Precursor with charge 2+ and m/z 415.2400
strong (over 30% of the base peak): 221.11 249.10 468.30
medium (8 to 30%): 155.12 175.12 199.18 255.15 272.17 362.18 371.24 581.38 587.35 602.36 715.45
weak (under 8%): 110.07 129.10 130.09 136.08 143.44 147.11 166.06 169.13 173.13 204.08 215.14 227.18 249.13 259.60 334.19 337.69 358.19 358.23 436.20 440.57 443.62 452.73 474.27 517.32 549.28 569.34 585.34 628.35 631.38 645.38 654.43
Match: [Gln->pyro-Glu]-QHLPVPR (very strong, 98%)
PTMs: cyclisation to pyroglutamate on the N-terminus; Calculated mass: 828.4606 Da; Mass error: +5.8 ppm; Explained intensity: 67%; Cleavages seen: 5 of 6; Stretches of unproven order: Q1-H2
Fragment assignments:
mz,ion
175.12,y1
272.17,y2
371.24,y3
468.30,y4
581.38,y5
249.10,b2
362.18,b3
255.15,y2-NH3
221.11,a2
334.19,a3
110.07,imm. H

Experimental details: The sample was prepared from Homo sapiens. The experiment used HCD for fragmentation.